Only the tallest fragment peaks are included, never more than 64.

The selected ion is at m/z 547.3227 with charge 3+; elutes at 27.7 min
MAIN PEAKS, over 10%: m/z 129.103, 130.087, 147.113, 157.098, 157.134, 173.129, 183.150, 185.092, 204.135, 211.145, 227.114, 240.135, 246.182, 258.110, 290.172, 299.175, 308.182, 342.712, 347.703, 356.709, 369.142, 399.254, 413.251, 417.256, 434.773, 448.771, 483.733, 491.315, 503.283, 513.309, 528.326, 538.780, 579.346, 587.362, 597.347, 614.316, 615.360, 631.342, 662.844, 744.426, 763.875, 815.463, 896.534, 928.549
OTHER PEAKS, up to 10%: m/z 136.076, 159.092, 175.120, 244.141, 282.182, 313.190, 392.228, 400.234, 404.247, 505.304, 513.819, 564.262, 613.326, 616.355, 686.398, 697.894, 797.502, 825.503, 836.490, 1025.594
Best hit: SRVGKSPIALQGAEVK
Estimated probability: 0.99
Theoretical neutral mass: 1638.9417 Da | Observed mass: 1638.946 Da | Stretches of unproven order: S1-R2, V3-G4, G12-E14
Fragment assignments: 129.10 y1-18 | 130.09 y1-17 | 147.11 y1 | 157.10 int VG | 183.15 int PI-28 | 185.09 int SP | 211.15 int PI | 227.11 b2-17 | 244.14 b2 | 246.18 y2 | 258.11 int GAE | 282.18 int PIA | 299.18 b6-18^2+ | 308.18 b6^2+ | 313.19 int KSP | 347.70 b7-18^2+ | 356.71 b7^2+ | 400.23 b4 | 404.25 b8-18^2+ | 413.25 b8^2+ | 448.77 b9^2+ | 503.28 y5 | 513.31 y10^2+ | 528.33 b5 | 587.36 a6 | 597.35 b6-18 | 613.33 y6-18 | 614.32 y6-17 | 615.36 b6 | 631.34 y6 | 697.89 b14^2+ | 744.43 y7 | 797.50 a8 | 815.46 y8 | 825.50 b8 | 896.53 b9 | 928.55 y9 | 1025.59 y10

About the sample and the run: The analysed material came from Burkholderia sp. H5.7(2011). Recorded for this sample: strain: SRS-46; genome: SAMN08567954; material: cells; treatment: untreated (no uranium); dose: 0 µM uranium; time: 1 day; medium: 4 M medium with 0.04% yeast extract. The protein sample was treated with trypsin for digestion. MS instrument: Q Exactive.